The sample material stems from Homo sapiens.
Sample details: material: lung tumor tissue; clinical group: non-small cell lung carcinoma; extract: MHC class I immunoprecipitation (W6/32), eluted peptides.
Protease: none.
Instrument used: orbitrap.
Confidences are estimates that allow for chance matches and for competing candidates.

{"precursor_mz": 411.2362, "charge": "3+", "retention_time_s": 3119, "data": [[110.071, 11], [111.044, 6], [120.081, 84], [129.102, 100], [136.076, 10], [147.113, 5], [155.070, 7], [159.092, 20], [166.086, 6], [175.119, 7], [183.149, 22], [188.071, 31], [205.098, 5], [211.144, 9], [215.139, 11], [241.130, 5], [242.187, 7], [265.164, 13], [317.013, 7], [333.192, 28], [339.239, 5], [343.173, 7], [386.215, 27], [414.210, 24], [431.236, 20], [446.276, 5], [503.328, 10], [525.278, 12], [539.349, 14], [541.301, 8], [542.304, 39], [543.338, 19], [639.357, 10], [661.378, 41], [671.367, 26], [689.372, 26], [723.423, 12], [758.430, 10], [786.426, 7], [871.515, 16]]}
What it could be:
1) REGAKFPIKW (99%)
PTMs: none
Chemical formula: C59H90N16O13
Calculated monoisotopic mass: 1230.6873 Da
Error: -0.5 ppm
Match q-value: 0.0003
Matched peaks:
120.081	Imm-F
661.378	a6
542.304	b5
333.192	y2
386.215	a4
689.372	b6
671.367	b6-H2O
414.210	b4
183.149	internal-PI-CO
159.092	Imm-W
525.278	b5-NH3
758.430	a7
211.144	internal-PI
242.187	internal-IK
786.426	b7
343.173	b3
339.239	internal-PIK
205.098	y1
446.276	y3